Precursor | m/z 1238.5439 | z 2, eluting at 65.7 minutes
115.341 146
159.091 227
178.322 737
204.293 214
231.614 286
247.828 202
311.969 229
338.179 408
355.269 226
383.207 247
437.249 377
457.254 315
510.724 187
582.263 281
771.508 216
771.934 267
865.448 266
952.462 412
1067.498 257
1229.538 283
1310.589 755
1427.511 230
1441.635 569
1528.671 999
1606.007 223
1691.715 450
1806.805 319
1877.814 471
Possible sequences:
#1 GLAGWNADYSMAGDDSGGGGTVVYR - 0.90
Modified residues: none; Explained intensity: 59%; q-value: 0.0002; Protein match: t-SNARE (AAT19DRAFT_8987, A0A2T0AIU7); Organism: Rhodotorula toruloides; Observed mass: 2475.073 Da; Order taken from the database: G1-N6, A7-D8, A12-D14, G17-V22, Y24-R25
Assigned peaks:
imm. W	159.091
y2	338.179
y3	437.249
b6-NH3	582.263
y9	865.448
y10	952.462
y11	1067.498
p-H2O++	1229.538
y14	1310.589
y15	1441.635
y16	1528.671
y17	1691.715
y19	1877.814

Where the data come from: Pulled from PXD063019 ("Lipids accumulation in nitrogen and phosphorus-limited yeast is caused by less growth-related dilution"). The study covers Yarrowia lipolytica and Rhodotorula toruloides. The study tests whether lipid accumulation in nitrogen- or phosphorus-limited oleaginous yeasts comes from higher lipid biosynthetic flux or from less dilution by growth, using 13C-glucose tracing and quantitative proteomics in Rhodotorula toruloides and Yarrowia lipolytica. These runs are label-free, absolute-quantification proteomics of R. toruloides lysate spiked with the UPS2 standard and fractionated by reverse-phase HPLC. Recorded for this sample: strain: IFO0880; material: cells; method: label-free data-dependent acquisition, Orbitrap Fusion Lumos. The proteins had been digested by trypsin. MS/MS fragmentation: HCD.